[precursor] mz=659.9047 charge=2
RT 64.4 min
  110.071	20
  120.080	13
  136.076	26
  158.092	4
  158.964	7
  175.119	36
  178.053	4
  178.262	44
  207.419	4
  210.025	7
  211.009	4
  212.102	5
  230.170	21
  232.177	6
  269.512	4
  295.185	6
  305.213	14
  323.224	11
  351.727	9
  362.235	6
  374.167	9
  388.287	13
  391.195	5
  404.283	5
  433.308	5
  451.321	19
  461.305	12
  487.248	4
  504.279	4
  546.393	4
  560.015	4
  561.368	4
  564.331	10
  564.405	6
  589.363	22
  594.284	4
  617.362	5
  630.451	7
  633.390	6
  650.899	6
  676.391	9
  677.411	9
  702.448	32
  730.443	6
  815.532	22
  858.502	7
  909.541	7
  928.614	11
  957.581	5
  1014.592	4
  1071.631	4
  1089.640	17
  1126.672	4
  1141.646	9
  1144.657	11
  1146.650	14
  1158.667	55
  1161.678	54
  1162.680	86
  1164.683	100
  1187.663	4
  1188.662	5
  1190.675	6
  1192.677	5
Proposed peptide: (+304.21)-GVQLLLSER, high, 99%
Modifications: a TMTpro tag on the N-terminus | Calculated monoisotopic mass: 1317.7941 Da | Error: +0.6 ppm | Share of listed intensity explained: 25% | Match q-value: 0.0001 | From protein: Ferroptosis suppressor protein 1 (Aifm2, Q8BUE4) | Location: 200-208 | Taxon: Mus musculus | Observed mass: 1317.795 Da | Order not shown by the fragments: S7-E8
Peak labels: y1 175.119; y3 391.195; y4 504.279; y5 617.362; y6 730.443; y7 858.502; y8 957.581; b1 362.235; b2 461.305; b3 589.363; b4 702.448; b5 815.532; b6 928.614; y1-NH3 158.092; y3-NH3 374.167; y4-NH3 487.248; b8-H2O 1126.672; a2 433.308; a3 561.368; precursor-H2O^2 650.899; whole tag 305.213

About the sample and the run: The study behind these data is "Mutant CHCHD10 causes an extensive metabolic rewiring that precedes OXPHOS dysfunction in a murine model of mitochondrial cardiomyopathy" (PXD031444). Taxonomy: Mus musculus. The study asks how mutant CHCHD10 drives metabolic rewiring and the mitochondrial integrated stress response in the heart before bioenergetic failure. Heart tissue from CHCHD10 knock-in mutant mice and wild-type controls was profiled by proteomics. Sample conditions: material: heart. Digestion enzyme: trypsin. Fragmentation by HCD; spectra measured on Orbitrap Fusion Lumos.